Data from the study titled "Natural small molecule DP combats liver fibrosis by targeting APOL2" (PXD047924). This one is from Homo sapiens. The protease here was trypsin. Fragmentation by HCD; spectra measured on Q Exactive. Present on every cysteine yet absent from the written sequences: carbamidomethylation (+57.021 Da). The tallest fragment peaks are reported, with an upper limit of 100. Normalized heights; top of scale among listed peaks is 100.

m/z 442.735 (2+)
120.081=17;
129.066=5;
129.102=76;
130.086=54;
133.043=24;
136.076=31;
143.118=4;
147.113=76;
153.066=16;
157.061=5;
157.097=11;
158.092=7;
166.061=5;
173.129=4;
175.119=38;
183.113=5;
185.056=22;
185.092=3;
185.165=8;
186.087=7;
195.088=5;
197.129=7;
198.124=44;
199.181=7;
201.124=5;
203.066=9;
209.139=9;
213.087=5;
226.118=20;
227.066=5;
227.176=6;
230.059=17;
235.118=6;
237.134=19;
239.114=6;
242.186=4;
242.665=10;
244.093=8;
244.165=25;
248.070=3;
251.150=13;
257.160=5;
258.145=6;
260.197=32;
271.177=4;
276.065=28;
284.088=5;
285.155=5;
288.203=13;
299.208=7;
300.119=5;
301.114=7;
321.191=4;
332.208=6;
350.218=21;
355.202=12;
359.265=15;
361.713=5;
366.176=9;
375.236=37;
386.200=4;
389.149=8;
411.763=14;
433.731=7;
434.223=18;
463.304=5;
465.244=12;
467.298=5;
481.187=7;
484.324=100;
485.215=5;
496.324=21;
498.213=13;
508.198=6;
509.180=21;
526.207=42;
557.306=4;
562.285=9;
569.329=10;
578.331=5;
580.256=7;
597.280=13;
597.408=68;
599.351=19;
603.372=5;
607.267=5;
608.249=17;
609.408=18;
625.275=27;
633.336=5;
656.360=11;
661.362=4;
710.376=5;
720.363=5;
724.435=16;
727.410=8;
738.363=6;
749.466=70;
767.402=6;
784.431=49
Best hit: CDIHVLK 0.99
Mods: only the fixed ones
Monoisotopic mass: 883.4586 Da
Matched intensity: 36%
Cleavages seen: 6 of 6
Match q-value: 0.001
Peptide ends: one end was not made by the enzyme
Stretches of unproven order: none
Matched peaks:
y1-H2O: 129.102
y1-NH3: 130.086
a1: 133.043
y1: 147.113
y2-H2O: 242.186
a2: 248.070
y2: 260.197
b2: 276.065
internal IHV: 350.218
y3: 359.265
internal DIH: 366.176
b3: 389.149
precursor-H2O++: 433.731
precursor-NH3++: 434.223
internal IHVL: 463.304
internal DIHV: 465.244
y4: 496.324
a4: 498.213
b4-H2O: 508.198
b4: 526.207
a5: 597.280
b5-H2O: 607.267
y5: 609.408
b5: 625.275
y6: 724.435
b6: 738.363